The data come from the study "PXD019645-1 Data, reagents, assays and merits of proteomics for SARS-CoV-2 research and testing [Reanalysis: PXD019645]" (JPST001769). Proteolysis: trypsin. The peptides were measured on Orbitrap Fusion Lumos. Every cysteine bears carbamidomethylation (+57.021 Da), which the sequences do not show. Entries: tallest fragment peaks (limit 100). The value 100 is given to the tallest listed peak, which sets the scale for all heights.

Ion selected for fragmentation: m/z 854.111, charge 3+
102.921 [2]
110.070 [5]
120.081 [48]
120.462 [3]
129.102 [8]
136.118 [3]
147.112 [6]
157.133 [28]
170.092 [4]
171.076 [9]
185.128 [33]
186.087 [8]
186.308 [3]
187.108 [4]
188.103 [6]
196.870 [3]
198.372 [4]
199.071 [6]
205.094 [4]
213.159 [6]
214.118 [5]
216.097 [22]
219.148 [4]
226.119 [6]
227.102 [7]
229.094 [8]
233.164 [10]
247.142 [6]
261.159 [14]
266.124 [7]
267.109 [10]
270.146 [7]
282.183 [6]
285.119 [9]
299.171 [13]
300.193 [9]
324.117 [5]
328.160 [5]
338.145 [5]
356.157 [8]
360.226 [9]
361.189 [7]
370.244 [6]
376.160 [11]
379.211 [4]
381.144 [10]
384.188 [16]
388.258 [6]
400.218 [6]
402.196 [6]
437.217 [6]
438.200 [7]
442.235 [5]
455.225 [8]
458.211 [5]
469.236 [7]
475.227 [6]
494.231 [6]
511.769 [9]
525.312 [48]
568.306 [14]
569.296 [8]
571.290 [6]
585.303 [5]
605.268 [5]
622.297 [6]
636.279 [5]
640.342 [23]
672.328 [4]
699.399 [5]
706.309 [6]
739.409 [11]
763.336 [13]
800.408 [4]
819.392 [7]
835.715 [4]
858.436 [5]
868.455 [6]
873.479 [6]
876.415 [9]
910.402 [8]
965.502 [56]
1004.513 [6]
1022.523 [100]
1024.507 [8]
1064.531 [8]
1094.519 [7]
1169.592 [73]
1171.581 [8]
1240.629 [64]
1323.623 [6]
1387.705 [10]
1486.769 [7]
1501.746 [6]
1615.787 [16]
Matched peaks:
y1: 147.112
y3: 388.258
y4: 525.312
y5: 640.342
y6: 739.409
y7: 868.455
y8: 965.502
y9: 1022.523
y9++: 511.769
y10: 1169.592
y10++: 585.303
y11: 1240.629
y12: 1387.705
y13: 1501.746
y14: 1615.787
b2: 185.128
b3: 299.171
b4: 400.218
b7: 699.399
y1-H2O: 129.102
y3-H2O: 370.244
y9-H2O: 1004.513
b5-H2O: 469.236
b6-H2O: 568.306
b6-NH3: 569.296
a2: 157.133
int(AN): 186.087
int(SV): 187.108
int(NT-CO): 188.103
int(VI): 213.159
int(VN): 214.118
int(NT): 216.097
int(FV-CO): 219.148
int(PE): 227.102
int(NN): 229.094
int(IF-CO): 233.164
int(FV): 247.142
int(IF): 261.159
int(HQ): 266.124
int(SVI-H2O): 282.183
int(SVI): 300.193
int(VNN): 328.160
int(VIF): 360.226
int(FVN): 361.189
int(NNF): 376.160
int(HQL): 379.211
int(NTSV): 402.196
int(FVNN): 475.227
int(DHQL): 494.231
H immonium: 110.070
F immonium: 120.081
Top hit: IANTSVIFVNNFAFGPEVDHQLK
Est. probability: 99%
Could also be: none
Chemical formula: C118H178N30O34
Calculated monoisotopic mass: 2559.3122 Da
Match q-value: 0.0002